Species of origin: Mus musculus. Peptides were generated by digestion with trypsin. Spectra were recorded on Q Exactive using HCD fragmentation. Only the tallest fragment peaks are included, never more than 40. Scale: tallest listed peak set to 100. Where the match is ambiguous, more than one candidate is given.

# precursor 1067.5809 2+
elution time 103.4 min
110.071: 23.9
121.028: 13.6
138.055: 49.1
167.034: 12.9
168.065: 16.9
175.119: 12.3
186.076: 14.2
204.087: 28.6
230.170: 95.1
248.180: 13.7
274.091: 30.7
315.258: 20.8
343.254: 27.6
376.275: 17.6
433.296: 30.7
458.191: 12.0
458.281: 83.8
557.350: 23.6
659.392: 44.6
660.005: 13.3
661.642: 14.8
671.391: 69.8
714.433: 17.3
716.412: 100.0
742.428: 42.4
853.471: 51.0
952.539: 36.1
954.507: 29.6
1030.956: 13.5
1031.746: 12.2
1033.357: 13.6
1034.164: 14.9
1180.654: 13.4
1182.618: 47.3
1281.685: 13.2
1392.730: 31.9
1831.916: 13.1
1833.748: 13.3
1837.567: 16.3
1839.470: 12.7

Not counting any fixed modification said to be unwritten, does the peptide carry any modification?
Yes - a TMT 6/10/11-plex tag on the N-terminus and a TMT 6/10/11-plex tag on K16.

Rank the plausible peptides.
(tmt)-LDVNAPDIDVHGPEGK(tmt), 0.99

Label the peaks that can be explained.
ion	m/z
imm(H)	110.071
tag ion	230.170
a1	315.258
b1	343.254
y1	376.275
y2	433.296
b2	458.281
b3	557.350
y4	659.392
b4	671.391
a5	714.433
y5	716.412
b5	742.428
y6	853.471
y7	952.539
b7	954.507
y9	1180.654
b9	1182.618
b10	1281.685
y11	1392.730